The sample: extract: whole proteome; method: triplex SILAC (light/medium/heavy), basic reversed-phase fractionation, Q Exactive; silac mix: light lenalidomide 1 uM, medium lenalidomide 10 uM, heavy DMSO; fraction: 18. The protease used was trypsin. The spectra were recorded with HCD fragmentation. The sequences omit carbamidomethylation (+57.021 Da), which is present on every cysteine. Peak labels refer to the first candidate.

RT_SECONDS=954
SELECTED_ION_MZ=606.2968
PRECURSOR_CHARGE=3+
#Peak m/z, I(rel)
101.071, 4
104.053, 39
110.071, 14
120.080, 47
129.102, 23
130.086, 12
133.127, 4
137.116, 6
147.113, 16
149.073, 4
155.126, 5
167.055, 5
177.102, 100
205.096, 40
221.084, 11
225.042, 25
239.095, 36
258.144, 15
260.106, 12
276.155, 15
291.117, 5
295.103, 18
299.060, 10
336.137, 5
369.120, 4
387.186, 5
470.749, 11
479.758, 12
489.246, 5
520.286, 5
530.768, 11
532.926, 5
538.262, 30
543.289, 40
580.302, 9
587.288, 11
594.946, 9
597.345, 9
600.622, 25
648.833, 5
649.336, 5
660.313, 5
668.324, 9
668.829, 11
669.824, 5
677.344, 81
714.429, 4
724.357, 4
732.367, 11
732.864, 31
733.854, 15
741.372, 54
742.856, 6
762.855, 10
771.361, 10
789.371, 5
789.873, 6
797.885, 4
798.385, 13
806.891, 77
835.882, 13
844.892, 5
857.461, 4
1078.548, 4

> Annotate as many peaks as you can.
147.113	y1+
276.155	y2+
530.768	y8++
580.302	y9++
648.833	y10++
677.344	y11++
741.372	y12++
806.891	y13++
538.262	y13+++
587.288	y14+++
205.096	b2+
336.137	b3+
771.361	b13++
835.882	b14++
129.102	y1-H2O+
130.086	y1-NH3+
258.144	y2-H2O+
387.186	y3-H2O+
668.829	y11-NH3++
732.367	y12-H2O++
732.864	y12-NH3++
797.885	y13-H2O++
798.385	y13-NH3++
762.855	b13-NH3++
177.102	a2+
600.622	prec-NH3+++
260.106	internal-MQ
101.071	Imm-Q
104.053	Imm-M
110.071	Imm-H
120.080	Imm-F
649.336	y10++ isotope

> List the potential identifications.
- GFMQGHVNRQEKEEK | 99%